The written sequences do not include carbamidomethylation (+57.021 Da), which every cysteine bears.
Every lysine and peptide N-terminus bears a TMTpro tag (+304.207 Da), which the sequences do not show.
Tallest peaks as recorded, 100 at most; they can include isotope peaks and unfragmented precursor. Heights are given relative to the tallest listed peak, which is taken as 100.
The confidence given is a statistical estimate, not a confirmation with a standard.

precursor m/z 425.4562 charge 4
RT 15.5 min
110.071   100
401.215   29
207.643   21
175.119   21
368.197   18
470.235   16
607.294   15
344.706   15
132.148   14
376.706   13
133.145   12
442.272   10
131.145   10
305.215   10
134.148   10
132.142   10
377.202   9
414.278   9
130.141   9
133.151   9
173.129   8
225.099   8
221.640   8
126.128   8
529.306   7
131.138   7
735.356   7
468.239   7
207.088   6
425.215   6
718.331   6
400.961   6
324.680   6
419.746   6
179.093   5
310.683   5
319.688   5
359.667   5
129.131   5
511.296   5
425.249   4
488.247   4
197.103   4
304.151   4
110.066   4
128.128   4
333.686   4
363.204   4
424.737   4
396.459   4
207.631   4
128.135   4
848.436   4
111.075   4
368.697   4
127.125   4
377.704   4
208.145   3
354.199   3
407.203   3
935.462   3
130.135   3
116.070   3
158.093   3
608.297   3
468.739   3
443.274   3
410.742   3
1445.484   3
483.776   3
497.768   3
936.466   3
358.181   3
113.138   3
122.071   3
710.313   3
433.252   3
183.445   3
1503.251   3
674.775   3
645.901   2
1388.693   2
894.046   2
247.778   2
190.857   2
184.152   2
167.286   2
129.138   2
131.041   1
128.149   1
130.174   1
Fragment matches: y(1) (175.119), y(3) (401.215), b(1) (442.272), b(1)^2+ (221.640), b(2) (529.306), b(3)^2+ (333.686), b(4)^2+ (377.202), b(6)^2+ (497.768), y(1)-NH3 (158.093), y(4)-H3PO4 (470.235), y(5)-H3PO4 (607.294), y(5)-H3PO4^2+ (304.151), y(6)-H3PO4 (735.356), y(7)-H3PO4 (848.436), y(8)-H3PO4 (935.462), y(8)-H3PO4^2+ (468.239), b(2)-H2O (511.296), b(3)-H2O^2+ (324.680), b(4)-H2O^2+ (368.197), a(1) (414.278), precursor-H3PO4^4+ (400.961), int(SH-CO) (197.103), int(SH-H2O) (207.088), int(SH) (225.099), int(SHSI) (425.215), Imm-H (110.071), tag ion (305.215), tag reporter (126.128), tag reporter (127.125), tag reporter (128.128), tag reporter (128.135), tag reporter (129.131), tag reporter (129.138), tag reporter (130.135), tag reporter (130.141), tag reporter (131.138), tag reporter (131.145), tag reporter (132.142), tag reporter (132.148), tag reporter (133.145), tag reporter (133.151), tag reporter (134.148), Imm-H isotope (111.075), b(4)-H2O^2+ isotope (368.697), b(4)^2+ isotope (377.704), b(1) isotope (443.274), y(8)-H3PO4^2+ isotope (468.739), y(5)-H3PO4 isotope (608.297), y(8)-H3PO4 isotope (936.466)
What it could be:
* HSHSIQHS[Phospho]PER (confidence 0.99)
Modified residues: phosphorylation on S8; Elemental formula: C62[13C]7H109N22[15N]2O24P; Theoretical neutral mass: 1697.7960 Da; Matched intensity: 72%; Backbone bonds with an ion: 7 of 10; Protein's organism: Homo sapiens; Residues the ladder does not order: I5-Q6, H7-S8, P9-E10

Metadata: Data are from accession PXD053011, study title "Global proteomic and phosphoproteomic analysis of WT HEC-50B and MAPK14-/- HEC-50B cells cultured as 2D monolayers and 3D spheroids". Source species: Homo sapiens. Conditions of this sample: strain: HEC-50B; material: cells; time: 12 days culture; extract: phosphopeptides (Fe-NTA enrichment); mixed conditions: wild type and MAPK14 knockout, 2D monolayer and 3D spheroid; fraction: 2. Protease: trypsin. Instrument used: Orbitrap Exploris 480. Fragmentation used: HCD.